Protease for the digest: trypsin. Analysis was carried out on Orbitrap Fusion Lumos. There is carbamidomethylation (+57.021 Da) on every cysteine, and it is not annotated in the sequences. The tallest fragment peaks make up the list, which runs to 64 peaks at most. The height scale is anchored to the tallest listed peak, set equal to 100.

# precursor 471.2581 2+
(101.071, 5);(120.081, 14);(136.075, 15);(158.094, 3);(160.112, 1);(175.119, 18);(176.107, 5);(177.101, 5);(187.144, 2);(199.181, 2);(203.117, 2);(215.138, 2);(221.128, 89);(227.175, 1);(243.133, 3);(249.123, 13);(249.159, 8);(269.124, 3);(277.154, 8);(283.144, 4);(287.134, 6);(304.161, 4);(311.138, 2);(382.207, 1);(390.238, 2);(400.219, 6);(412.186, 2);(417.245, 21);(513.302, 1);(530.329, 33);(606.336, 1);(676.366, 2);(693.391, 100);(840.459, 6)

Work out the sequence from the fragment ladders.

Precursor record: m/z 471.2581 | charge 2+ | neutral mass 940.502 Da.

Stepping through the y ions from the C-terminus, beginning from water plus a proton (19.018):
y1 175.119: +156.101 = R
y2 304.161: +129.042 = E
y3 417.245: +113.084 = L/I
y4 530.329: +113.084 = L/I
y5 693.391: +163.062 = Y
y6 840.459: +147.068 = F
Subtracting the last y ion from MH+: 101.05 = T

We read the b series from the N-terminus, starting from a proton (1.007):
b2 249.123: +248.116 = a gap (could be F + T, in either order)
b3 412.186: +163.063 = Y

The spectrum is assigned to TFYIIER, calculated mass 940.502 Da. The mass differences alone cannot distinguish L from I.

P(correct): 0.99
Ions assigned: Imm-F = 120.081; Imm-Y = 136.075; y1-NH3 = 158.094; y1 = 175.119; internal II-CO = 199.181; internal IE-CO = 215.138; a2 = 221.128; internal II = 227.175; internal IE = 243.133; b2 = 249.123; internal YI-CO = 249.159; internal YI = 277.154; internal FY-CO = 283.144; y2-NH3 = 287.134; y2 = 304.161; internal FY = 311.138; internal YII = 390.238; y3-NH3 = 400.219; b3 = 412.186; y3 = 417.245; y4-NH3 = 513.302; y4 = 530.329; y5-NH3 = 676.366; y5 = 693.391; y6 = 840.459